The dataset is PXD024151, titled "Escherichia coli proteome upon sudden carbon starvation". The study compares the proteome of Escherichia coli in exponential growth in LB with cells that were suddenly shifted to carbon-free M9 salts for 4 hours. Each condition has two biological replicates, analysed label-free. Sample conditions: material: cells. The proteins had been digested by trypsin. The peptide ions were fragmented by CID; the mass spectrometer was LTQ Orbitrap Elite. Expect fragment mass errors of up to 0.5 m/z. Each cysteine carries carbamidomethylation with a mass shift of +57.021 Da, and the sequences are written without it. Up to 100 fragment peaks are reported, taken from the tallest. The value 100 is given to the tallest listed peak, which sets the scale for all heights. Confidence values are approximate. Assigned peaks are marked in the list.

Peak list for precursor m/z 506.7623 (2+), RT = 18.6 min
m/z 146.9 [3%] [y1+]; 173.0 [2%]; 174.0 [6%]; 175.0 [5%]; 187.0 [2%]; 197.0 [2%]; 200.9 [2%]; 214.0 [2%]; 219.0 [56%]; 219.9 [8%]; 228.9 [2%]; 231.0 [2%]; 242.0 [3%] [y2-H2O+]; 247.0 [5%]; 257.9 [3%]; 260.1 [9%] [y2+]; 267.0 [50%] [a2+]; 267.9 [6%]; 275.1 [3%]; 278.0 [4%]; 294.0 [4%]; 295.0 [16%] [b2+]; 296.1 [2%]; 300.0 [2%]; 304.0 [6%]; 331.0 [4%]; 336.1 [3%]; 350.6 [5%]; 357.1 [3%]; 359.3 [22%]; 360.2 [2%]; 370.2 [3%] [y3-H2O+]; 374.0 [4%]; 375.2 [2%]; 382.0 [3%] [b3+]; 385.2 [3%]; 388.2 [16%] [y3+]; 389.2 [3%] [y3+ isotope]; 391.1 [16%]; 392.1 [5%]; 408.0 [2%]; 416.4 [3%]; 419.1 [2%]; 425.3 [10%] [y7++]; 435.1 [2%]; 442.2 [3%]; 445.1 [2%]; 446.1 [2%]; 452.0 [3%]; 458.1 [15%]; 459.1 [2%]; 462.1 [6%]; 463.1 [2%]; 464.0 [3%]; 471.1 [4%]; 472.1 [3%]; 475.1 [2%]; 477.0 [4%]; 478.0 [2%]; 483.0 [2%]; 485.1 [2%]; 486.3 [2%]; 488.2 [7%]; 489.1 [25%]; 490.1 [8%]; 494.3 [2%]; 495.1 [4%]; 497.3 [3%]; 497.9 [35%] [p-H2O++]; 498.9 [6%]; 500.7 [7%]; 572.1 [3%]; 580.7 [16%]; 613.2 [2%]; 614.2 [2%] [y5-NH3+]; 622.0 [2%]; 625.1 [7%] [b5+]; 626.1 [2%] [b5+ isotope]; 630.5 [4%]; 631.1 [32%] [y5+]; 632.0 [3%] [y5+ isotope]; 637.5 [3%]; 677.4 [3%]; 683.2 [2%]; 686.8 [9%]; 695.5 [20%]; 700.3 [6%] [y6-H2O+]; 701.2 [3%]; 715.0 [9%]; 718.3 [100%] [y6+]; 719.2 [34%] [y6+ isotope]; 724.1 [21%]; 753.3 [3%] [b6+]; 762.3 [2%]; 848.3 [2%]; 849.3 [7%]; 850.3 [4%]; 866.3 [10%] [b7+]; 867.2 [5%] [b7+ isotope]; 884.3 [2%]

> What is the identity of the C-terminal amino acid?
That is lysine (K).

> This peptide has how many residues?
Length: 8 residues.

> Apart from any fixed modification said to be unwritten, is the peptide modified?
No, there is none to report.

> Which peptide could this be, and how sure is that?
#1 YMSQDKIK, probability 99%

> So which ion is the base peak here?
m/z 718.3 is due to y6+, that is, the last 6 residues (SQDKIK), charge 1+.

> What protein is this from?
Beta-1,6-galactofuranosyltransferase WbbI (wbbI, P37749), residues 132 to 139.